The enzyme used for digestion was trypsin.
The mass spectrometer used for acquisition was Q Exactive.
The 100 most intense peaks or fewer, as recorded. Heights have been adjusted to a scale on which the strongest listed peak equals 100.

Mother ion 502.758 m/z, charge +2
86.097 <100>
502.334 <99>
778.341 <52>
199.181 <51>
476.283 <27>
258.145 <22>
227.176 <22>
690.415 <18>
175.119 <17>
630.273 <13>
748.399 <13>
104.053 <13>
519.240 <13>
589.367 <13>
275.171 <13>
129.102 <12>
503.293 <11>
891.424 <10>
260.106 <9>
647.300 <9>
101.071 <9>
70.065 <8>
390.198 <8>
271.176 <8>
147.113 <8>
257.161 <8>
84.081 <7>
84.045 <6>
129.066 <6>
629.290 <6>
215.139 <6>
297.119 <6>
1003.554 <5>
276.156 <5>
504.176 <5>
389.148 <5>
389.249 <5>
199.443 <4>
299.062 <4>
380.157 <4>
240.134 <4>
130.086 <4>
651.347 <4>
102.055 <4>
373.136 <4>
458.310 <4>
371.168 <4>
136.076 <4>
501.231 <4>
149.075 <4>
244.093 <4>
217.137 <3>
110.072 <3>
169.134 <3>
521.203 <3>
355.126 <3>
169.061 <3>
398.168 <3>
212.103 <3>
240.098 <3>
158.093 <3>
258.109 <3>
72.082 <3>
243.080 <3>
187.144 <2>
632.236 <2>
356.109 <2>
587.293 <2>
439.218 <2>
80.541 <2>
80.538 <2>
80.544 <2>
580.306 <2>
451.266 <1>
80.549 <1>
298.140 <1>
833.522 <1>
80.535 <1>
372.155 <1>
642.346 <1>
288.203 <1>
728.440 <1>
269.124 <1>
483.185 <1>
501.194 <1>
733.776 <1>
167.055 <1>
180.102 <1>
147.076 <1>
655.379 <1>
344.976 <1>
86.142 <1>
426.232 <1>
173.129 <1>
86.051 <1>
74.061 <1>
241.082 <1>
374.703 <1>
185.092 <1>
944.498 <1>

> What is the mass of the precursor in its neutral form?
With 1.00728 as the proton mass, (m/z − 1.00728) × 2 = 1003.501 Da.

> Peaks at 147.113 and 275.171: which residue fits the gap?
The observed gap, 128.058, agrees with the residue mass of glutamine (Q), 128.059.

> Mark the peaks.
[(147.113, "y1"), (275.171, "y2"), (390.198, "y3"), (519.240, "y4"), (647.300, "y5"), (778.341, "y6"), (891.424, "y7"), (227.176, "b2"), (129.102, "y1-18"), (130.086, "y1-17"), (257.161, "y2-18"), (258.145, "y2-17"), (501.231, "y4-18"), (629.290, "y5-18"), (630.273, "y5-17"), (199.181, "a2"), (240.098, "int. QE-18"), (244.093, "int. DQ"), (258.109, "int. QE"), (260.106, "int. MQ"), (355.126, "int. QED-18"), (373.136, "int. QED"), (389.148, "int. MQE"), (501.194, "int. QEDQ"), (504.176, "int. MQED"), (84.045, "immonium E-18"), (84.081, "immonium K-17"), (86.097, "immonium L/I"), (101.071, "immonium Q"), (102.055, "immonium E"), (104.053, "immonium M")]

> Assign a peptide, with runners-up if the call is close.
1. LLMQEDQK (prob. 0.99)

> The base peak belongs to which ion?
Ion: immonium L/I. m/z: 86.097. Corresponds to the immonium ion of leucine or isoleucine.

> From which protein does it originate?
MinD/ParA family protein (FUT82_15805, A0A0B7GXB9, Treponema phagedenis), residues 10 to 17.

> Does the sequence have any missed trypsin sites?
No site was missed.